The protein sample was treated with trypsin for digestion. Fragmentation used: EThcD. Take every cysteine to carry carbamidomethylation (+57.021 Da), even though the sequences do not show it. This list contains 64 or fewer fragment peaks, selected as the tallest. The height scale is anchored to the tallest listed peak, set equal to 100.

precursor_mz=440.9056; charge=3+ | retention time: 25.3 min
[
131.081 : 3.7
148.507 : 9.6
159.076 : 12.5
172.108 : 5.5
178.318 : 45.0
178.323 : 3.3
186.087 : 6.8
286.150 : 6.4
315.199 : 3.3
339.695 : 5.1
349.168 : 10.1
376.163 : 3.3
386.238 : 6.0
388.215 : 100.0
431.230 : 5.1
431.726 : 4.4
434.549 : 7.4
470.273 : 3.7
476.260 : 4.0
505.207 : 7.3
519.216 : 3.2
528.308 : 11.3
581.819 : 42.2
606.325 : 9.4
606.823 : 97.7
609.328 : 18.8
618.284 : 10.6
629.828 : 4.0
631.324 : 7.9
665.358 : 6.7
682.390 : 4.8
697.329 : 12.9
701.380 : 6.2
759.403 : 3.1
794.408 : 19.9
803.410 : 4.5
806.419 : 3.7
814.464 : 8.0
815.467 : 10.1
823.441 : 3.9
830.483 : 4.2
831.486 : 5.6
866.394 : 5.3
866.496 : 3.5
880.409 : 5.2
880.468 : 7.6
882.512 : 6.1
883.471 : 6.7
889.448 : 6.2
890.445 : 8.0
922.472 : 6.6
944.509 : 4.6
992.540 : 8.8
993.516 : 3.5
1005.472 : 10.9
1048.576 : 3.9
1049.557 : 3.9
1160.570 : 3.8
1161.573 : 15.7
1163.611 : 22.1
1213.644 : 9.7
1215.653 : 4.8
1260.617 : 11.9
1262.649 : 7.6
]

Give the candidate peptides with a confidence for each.
SAPGVVEHQALGR, 99%

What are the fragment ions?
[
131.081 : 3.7 a2
148.507 : 9.6 none
159.076 : 12.5 b2
172.108 : 5.5 none
178.318 : 45.0 none
178.323 : 3.3 none
186.087 : 6.8 none
286.150 : 6.4 none
315.199 : 3.3 none
339.695 : 5.1 none
349.168 : 10.1 none
376.163 : 3.3 none
386.238 : 6.0 none
388.215 : 100.0 y11^3
431.230 : 5.1 none
431.726 : 4.4 none
434.549 : 7.4 none
470.273 : 3.7 none
476.260 : 4.0 none
505.207 : 7.3 none
519.216 : 3.2 none
528.308 : 11.3 c6
581.819 : 42.2 y11^2
606.325 : 9.4 none
606.823 : 97.7 none
609.328 : 18.8 z12^2
618.284 : 10.6 none
629.828 : 4.0 none
631.324 : 7.9 none
665.358 : 6.7 z6
682.390 : 4.8 none
697.329 : 12.9 none
701.380 : 6.2 none
759.403 : 3.1 none
794.408 : 19.9 c8
803.410 : 4.5 none
806.419 : 3.7 none
814.464 : 8.0 none
815.467 : 10.1 none
823.441 : 3.9 none
830.483 : 4.2 none
831.486 : 5.6 none
866.394 : 5.3 none
866.496 : 3.5 none
880.409 : 5.2 none
880.468 : 7.6 none
882.512 : 6.1 none
883.471 : 6.7 none
889.448 : 6.2 none
890.445 : 8.0 none
922.472 : 6.6 c9
944.509 : 4.6 none
992.540 : 8.8 z9
993.516 : 3.5 c10
1005.472 : 10.9 none
1048.576 : 3.9 none
1049.557 : 3.9 z10
1160.570 : 3.8 none
1161.573 : 15.7 none
1163.611 : 22.1 c12
1213.644 : 9.7 none
1215.653 : 4.8 y12-H2O
1260.617 : 11.9 none
1262.649 : 7.6 none
]